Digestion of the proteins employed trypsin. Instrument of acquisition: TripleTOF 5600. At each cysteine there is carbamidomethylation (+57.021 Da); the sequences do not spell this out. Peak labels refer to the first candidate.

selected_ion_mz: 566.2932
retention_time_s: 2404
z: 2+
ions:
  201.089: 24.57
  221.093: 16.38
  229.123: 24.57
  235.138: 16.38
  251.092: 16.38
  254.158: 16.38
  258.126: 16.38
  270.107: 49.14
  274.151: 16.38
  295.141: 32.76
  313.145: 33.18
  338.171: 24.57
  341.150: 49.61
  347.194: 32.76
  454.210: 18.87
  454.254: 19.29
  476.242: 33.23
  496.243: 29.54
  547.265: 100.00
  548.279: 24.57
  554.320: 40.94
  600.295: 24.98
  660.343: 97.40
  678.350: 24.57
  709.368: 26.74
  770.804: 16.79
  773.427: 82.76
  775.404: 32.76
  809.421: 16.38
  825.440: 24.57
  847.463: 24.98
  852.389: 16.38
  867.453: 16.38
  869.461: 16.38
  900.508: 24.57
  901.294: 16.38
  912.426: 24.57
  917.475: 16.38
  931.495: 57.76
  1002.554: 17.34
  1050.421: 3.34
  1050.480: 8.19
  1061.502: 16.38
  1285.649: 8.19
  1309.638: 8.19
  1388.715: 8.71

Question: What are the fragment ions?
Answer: y(3) +AEK at 347.194, y(4) +E at 476.242, y(5) +A at 547.265, y(6) +I at 660.343, y(7) +L at 773.427, y(9) +SA at 931.495, y(10) +A at 1002.554, b(2) +EA at 201.089, b(3)-H2O at 270.107, b(4)-H2O at 341.150

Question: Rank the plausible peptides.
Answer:
  EASALIAEAEK (fairly high)

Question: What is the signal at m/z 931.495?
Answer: The peak at m/z 931.495 comes from y(9), that is, the last 9 residues (SALIAEAEK), charge 1+.

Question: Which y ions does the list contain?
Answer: y3, y4, y5, y6, y7, y9 and y10.